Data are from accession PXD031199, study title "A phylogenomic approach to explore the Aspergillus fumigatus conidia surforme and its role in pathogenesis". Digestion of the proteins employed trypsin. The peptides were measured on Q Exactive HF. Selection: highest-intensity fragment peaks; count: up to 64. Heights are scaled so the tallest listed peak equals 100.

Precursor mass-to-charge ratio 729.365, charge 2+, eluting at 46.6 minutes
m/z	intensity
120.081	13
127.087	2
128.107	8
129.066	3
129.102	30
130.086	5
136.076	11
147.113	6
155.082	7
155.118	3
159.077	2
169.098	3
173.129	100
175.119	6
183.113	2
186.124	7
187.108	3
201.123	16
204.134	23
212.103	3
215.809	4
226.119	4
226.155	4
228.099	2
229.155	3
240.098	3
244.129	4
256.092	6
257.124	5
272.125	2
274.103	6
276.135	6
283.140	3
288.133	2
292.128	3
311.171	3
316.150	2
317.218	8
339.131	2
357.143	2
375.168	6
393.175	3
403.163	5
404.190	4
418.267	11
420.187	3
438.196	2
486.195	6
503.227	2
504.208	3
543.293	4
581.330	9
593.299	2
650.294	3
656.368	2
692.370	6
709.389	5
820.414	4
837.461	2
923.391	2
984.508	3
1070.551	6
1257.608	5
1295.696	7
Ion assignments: y1 +K (147.113); y2 +G (204.134); y3 +I (317.218); y4 +T (418.267); y5 +Y (581.330); y6 +Q (709.389); y8 +FQ (984.508); y11 +DGT (1257.608); b2 +TV (201.123); b3 +D (316.150); y1-H2O (129.102); y1-NH3 (130.086); y2-H2O (186.124); y2-NH3 (187.108); y7-NH3 (820.414); b2-H2O (183.113); a2 (173.129); internal GT (159.077); internal DGT-H2O (256.092); internal QQ (257.124); internal VDG (272.125); internal DGT (274.103); internal FQ (276.135); internal QY (292.128); internal QYT-H2O (375.168); internal QYT (393.175); internal FQQ (404.190); internal QQY (420.187); immonium F (120.081); immonium Y (136.076)
Leading candidate: TVDGTFQQYTIGK (prob. 0.99)
Chemical formula: C65H100N16O22 | Share of listed intensity explained: 71% | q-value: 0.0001 | Cleavage: one end was not made by the enzyme | Stretches of unproven order: T1-V2, G4-T5, F6-Q7